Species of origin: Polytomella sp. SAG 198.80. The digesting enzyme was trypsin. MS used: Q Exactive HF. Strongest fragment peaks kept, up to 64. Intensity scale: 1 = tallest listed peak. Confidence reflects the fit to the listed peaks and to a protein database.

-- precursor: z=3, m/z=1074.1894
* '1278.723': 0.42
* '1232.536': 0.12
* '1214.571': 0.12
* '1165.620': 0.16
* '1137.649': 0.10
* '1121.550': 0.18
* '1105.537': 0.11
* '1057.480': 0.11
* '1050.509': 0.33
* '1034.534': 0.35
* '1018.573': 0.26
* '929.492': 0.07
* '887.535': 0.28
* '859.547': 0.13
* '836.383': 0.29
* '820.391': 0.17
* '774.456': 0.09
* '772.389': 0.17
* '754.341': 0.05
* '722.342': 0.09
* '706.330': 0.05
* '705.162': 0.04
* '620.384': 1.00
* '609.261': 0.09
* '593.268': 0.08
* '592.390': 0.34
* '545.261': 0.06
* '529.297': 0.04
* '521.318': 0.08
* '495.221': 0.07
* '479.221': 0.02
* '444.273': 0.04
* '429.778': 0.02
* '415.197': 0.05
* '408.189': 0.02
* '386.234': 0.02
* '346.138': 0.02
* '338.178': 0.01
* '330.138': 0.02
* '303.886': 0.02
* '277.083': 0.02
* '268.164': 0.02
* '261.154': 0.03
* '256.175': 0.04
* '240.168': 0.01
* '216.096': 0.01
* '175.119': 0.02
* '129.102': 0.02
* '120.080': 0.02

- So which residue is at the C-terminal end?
  That is lysine (K).

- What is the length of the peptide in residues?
  The peptide has 30 residues.

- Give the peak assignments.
  261.154 (y2), 408.189 (y3), 495.221 (y4), 609.261 (y5), 722.342 (y6), 836.383 (y7), 1050.509 (y9), 1121.550 (y10), 256.175 (b2), 521.318 (b5), 620.384 (b6), 774.456 (b8), 887.535 (b9), 444.273 (b9^2+), 1018.573 (b10), 1278.723 (b12), 129.102 (y1-18), 545.261 (y5-64), 772.389 (y7-64), 120.080 (b2-17^2+), 592.390 (a6), 859.547 (a9), 216.096 (int QS), 268.164 (int PAV), 277.083 (int EM(+15.99)), 330.138 (int SGGQ)

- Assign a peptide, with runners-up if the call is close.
  RVPPAVPGIMFLSGGQSEM(+15.99)EATLNLNSM(+15.99)NK (0.99)